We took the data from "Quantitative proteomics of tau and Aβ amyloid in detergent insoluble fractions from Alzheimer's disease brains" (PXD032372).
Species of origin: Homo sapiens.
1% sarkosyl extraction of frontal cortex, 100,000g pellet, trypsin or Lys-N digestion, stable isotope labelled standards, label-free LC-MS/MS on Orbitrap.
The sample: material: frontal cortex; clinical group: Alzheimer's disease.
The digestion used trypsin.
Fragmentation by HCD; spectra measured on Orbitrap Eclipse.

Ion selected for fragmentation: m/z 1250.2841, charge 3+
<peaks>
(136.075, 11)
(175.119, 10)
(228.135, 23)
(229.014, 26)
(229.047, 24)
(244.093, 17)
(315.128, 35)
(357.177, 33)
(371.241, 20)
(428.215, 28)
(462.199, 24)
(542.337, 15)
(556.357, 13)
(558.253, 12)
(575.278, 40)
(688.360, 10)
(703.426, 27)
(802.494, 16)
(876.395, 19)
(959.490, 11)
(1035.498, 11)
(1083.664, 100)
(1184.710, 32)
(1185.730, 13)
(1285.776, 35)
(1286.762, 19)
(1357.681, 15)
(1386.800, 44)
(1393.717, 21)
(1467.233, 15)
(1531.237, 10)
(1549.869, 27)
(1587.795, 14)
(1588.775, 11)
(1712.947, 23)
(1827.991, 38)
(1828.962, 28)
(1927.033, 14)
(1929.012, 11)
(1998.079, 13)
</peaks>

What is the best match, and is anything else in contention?
  INEAFIEM[+15.9949]ATTEDAQAAVDYYTTTPALVFGKPVR	99%

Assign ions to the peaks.
y1 +R = 175.119, y3 +PV = 371.241, y5 +GK = 556.357, y6 +F = 703.426, y7 +V = 802.494, y10 +PAL = 1083.664, y10^2 = 542.337, y11 +T = 1184.710, y12 +T = 1285.776, y13 +T = 1386.800, y14 +Y = 1549.869, y15 +Y = 1712.947, y16 +D = 1827.991, y17 +V = 1927.033, y18 +A = 1998.079, y25^2 = 1357.681, y28^2 +EM[+15.9949]A = 1531.237, y29^2 +I = 1587.795, b2 +IN = 228.135, b3 +E = 357.177, b4 +A = 428.215, b5 +F = 575.278, b6 +I = 688.360, b9 +EM[+15.9949]A = 1035.498, b5-17 = 558.253, int NE = 244.093, int NEA = 315.128, int NEAF = 462.199, imm. Y = 136.075

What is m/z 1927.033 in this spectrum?
The ion y17 accounts for m/z 1927.033: the last 17 residues (VDYYTTTPALVFGKPVR), charge 1+.

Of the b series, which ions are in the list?
b2, b3, b4, b5, b6 and b9.

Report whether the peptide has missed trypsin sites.
No.